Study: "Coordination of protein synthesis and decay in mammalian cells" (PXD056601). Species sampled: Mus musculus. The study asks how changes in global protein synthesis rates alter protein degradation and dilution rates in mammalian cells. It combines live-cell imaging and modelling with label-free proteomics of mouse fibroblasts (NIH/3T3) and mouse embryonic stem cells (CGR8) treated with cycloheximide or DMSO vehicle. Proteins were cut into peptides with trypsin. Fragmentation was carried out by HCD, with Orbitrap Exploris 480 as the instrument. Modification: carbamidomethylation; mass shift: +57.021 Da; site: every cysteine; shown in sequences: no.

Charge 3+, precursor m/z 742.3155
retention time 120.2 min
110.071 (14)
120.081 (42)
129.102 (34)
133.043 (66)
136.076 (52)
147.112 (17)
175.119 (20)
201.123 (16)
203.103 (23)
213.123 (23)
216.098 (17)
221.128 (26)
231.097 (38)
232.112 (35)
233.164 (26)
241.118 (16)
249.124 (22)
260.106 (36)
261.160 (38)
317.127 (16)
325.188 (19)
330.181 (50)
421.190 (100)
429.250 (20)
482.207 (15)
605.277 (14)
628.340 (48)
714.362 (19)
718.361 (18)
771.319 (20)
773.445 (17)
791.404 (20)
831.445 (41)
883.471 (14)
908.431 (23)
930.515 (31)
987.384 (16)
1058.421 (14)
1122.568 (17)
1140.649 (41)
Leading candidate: EAGICYASIAMATDYDCWK, 0.60
Measured neutral mass: 2223.925 Da
What each peak is: 133.04 [immonium C(cam)], 136.08 [immonium Y], 129.10 [y1-H2O], 771.32 [y5], 147.11 [y1], 987.38 [y7], 1058.42 [y8]